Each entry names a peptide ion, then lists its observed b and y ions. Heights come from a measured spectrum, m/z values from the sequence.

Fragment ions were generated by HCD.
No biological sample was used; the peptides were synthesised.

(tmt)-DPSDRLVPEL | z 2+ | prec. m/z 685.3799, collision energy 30
261.145 2 y2
345.197 100 b1
358.197 49 y3
400.709 17 b5 2+
457.251 11 b6 2+
506.785 47 b7 2+
529.282 3 b3
555.311 5 b8 2+
619.833 44 b9 2+
644.309 28 b4
726.451 25 y6
800.410 1 b5
913.494 3 b6
1012.562 11 b7
1025.563 67 y9

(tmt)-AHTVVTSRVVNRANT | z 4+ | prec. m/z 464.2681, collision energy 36
120.066 2 y1
219.637 29 b2 2+
270.161 23 b3 2+
301.207 27 b1
319.695 4 b4 2+
369.229 1 b5 2+
438.266 44 b2
465.267 2 y8 2+
508.783 15 y9 2+
539.314 11 b3
541.319 1 b8 2+
559.307 46 y10 2+
575.290 5 y5
608.841 100 y11 2+
638.382 2 b4
658.376 33 y12 2+
674.358 6 y6
708.900 11 y13 2+
773.426 6 y7

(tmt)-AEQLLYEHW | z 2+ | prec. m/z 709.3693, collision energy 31
205.097 4 y1
301.207 6 b1
342.156 64 y2
430.250 11 b2
471.199 10 y3
558.308 32 b3
607.324 33 b8 2+
634.262 8 y4
671.393 74 b4
747.346 3 y5
784.477 100 b5
860.430 1 y6
947.540 51 b6
1076.583 99 b7
1117.531 1 y8
1213.641 1 b8

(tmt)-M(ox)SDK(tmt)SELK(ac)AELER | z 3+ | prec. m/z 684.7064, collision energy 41
175.119 100 y1
304.162 8 y2
417.246 37 y3
468.765 2 b4 2+
546.288 9 y4
576.802 8 b6 2+
579.265 2 b3
617.325 21 y5
633.344 5 b7 2+
718.397 9 b8 2+
737.427 45 y10 2+
753.916 2 b9 2+
787.431 19 y6
794.941 22 y11 2+
838.457 20 y12 2+
900.515 20 y7
1029.557 8 y8
1116.589 11 y9

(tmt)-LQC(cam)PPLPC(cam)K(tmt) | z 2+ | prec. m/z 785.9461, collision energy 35
343.254 37 b1
376.276 20 y1
470.778 17 y6 2+
471.313 43 b2
536.306 6 y2
631.344 45 b3
633.359 100 y3
728.396 6 b4
746.443 7 y4
825.449 3 b5
843.496 15 y5
938.533 13 b6
940.549 41 y6
1100.579 5 y7
1228.638 2 y8

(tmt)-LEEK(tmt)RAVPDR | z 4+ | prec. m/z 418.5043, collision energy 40
175.119 100 y1
194.103 4 y3 2+
290.146 6 y2
343.254 18 b1
357.559 22 y7 3+
372.238 11 b5 3+
387.199 49 y3
395.917 9 b6 3+
400.573 7 y8 3+
428.940 6 b7 3+
443.588 5 y9 3+
472.297 24 b2
479.802 16 b4 2+
486.267 11 y4
499.633 20 b9 3+
535.835 5 y7 2+
557.304 17 y5
601.339 13 b3

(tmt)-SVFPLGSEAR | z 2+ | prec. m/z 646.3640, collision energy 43
175.119 58 y1
246.156 76 y2
317.202 69 b1
375.199 3 y3
416.271 64 b2
462.231 3 y4
519.252 9 y5
563.339 100 b3
632.336 5 y6
660.392 6 b4
729.389 45 y7
773.476 11 b5
830.497 8 b6
876.457 24 y8
917.529 8 b7
975.526 11 y9
1046.572 5 b8

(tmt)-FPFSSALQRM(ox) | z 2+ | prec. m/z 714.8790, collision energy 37
166.053 4 y1
377.239 100 b1
474.291 4 b2
621.360 10 b3
632.356 15 b9 2+
708.392 10 b4
721.366 3 y6
795.424 16 b5
808.398 5 y7
866.461 37 b6
955.467 3 y8
979.545 23 b7
1052.519 19 y9
1107.604 14 b8

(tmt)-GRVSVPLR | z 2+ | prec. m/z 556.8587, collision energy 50
175.119 100 y1
287.192 5 b1
288.203 3 y2
315.200 6 b4 2+
385.256 14 y3
413.261 4 b6 2+
443.293 4 b2
484.324 2 y4
571.356 5 y5
629.393 6 b4
670.425 7 y6
728.462 2 b5

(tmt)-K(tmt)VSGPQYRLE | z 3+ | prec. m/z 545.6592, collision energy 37
148.060 13 y1
261.145 12 y2
294.218 36 b1 2+
343.752 19 b2 2+
387.268 26 b3 2+
403.214 5 y6 2+
415.779 67 b4 2+
417.246 5 y3
464.305 8 b5 2+
528.334 100 b6 2+
580.309 10 y4
587.428 5 b1
609.866 33 b7 2+
686.497 2 b2
708.367 8 y5
805.420 13 y6
830.550 4 b4
862.442 18 y7
949.474 26 y8
1048.542 20 y9
1055.661 2 b6

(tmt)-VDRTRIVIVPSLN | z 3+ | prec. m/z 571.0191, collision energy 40
133.061 100 y1
246.145 16 y2
300.687 2 b3 2+
329.239 3 b1
333.177 2 y3
429.261 14 b5 2+
430.230 4 y4
444.266 28 b2
485.803 11 b6 2+
535.338 53 b7 2+
591.880 78 b8 2+
600.367 2 b3
634.396 5 y11 2+
641.414 49 b9 2+
689.940 14 b10 2+
733.456 23 b11 2+
1182.752 2 b8

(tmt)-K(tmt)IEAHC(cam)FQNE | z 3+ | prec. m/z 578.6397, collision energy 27
148.060 14 y1
262.103 50 y2
294.218 3 b1 2+
350.760 3 b2 2+
390.162 14 y3
415.281 14 b3 2+
450.800 14 b4 2+
519.329 100 b5 2+
537.230 5 y4
599.344 78 b6 2+
672.879 59 b7 2+
697.261 3 y5
736.908 59 b8 2+
793.929 5 b9 2+
900.592 2 b4